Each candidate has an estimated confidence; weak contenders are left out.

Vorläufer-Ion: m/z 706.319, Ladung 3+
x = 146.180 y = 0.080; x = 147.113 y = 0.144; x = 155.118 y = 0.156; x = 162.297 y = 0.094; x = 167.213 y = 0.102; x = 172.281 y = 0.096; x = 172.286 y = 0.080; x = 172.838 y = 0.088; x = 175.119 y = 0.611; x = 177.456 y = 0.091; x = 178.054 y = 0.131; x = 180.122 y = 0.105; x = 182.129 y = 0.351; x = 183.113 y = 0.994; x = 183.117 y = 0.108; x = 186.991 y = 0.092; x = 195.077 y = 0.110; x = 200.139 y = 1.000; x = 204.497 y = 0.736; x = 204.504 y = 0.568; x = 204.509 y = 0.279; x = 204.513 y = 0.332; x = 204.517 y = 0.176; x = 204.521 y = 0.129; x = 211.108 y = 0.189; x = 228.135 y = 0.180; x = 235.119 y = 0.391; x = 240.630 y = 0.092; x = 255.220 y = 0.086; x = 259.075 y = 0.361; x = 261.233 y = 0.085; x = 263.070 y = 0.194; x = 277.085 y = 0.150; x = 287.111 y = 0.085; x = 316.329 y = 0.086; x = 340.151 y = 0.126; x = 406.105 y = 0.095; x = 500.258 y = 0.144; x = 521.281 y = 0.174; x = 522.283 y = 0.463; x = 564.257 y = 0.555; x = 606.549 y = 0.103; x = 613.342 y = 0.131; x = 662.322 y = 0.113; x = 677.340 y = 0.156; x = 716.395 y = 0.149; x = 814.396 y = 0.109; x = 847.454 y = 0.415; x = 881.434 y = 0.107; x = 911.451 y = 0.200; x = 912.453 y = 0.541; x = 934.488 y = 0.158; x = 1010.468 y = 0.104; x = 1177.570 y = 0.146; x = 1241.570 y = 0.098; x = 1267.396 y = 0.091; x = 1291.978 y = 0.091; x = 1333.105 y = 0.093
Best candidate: QVEM[Oxidation]DSAVGDASPHIANM[Oxidation]GR, fairly confident
Formula: C84H137N27O33S2; Theoretical neutral mass: 2115.9314 Da; Explained intensity: 33%; Bonds covered: 7 of 19; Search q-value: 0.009; Precursor neutral mass: 2115.935 Da
Explained peaks: 175.119 [y1], 200.139 [a2], 211.108 [b2-NH3], 228.135 [b2], 340.151 [b3-NH3], 500.258 [y5-CH4SO], 564.257 [y5], 613.342 [y6-CH4SO], 677.340 [y6], 814.396 [y7], 847.454 [y8-CH4SO], 911.451 [y8], 934.488 [y9-CH4SO], 1177.570 [y12-CH4SO], 1241.570 [y12]

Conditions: The peptides come from proteins digested with trypsin. Instrument for these spectra: Q Exactive.